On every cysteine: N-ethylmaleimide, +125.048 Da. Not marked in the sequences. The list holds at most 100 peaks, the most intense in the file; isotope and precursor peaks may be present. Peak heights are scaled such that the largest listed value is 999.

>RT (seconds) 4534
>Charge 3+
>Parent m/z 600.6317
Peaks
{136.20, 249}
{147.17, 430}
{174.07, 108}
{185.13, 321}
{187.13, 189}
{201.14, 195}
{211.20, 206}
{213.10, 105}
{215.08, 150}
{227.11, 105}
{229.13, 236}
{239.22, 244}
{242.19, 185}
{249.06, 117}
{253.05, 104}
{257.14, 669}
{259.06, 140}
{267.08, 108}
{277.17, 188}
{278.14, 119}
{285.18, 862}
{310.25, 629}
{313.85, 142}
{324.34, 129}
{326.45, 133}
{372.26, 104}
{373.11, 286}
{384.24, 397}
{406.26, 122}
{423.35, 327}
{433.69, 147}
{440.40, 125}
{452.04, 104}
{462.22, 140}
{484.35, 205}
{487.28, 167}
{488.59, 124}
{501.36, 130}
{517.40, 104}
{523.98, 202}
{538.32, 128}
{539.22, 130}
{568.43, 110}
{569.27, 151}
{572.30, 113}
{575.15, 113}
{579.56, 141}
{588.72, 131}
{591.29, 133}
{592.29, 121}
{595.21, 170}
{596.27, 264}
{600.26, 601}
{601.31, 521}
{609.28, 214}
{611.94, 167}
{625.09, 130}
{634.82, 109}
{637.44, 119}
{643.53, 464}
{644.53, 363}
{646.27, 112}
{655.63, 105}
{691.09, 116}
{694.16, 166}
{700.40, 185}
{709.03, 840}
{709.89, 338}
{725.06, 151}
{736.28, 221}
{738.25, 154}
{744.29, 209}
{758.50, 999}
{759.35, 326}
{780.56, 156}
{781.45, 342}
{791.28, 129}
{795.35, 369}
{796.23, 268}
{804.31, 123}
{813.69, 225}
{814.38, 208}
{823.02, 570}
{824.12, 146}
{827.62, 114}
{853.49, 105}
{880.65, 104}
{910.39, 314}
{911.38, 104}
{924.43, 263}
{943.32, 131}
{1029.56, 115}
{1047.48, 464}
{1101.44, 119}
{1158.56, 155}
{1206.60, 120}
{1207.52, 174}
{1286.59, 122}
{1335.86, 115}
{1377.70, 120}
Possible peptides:
* [+42.0106]-IEVLQQHENEDIYK: 85%
Modifications: acetylation on the N-terminus
Molecular formula: C79H122N20O28
Mass error: -0.3 ppm
Share of listed intensity explained: 35%
Bonds covered: 10 of 13
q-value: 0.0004
Precursor neutral mass: 1798.873 Da
Order taken from the database: L4-Q6, N9-E10
Fragment matches: 136.20 (Imm-Y); 147.17 (y1); 257.14 (a2); 285.18 (b2); 310.25 (y2); 384.24 (b3); 406.26 (y3-NH3); 423.35 (y3); 538.32 (y4); 709.03 (y11^2); 758.50 (y12^2); 781.45 (y6); 823.02 (y13^2); 827.62 (b13^2); 910.39 (y7); 911.38 (y7 13C); 1047.48 (y8); 1158.56 (y9-NH3); 1377.70 (b11)

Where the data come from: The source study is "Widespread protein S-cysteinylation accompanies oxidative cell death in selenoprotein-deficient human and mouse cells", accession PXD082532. Species listed for the study: Homo sapiens and Mus musculus. Recorded for this sample: extract: in-gel tryptic digest. enzyme=trypsin. The mass spectrometer used was Orbitrap Fusion Lumos, with HCD as the fragmentation method. Fragment tolerance: 0.5 m/z.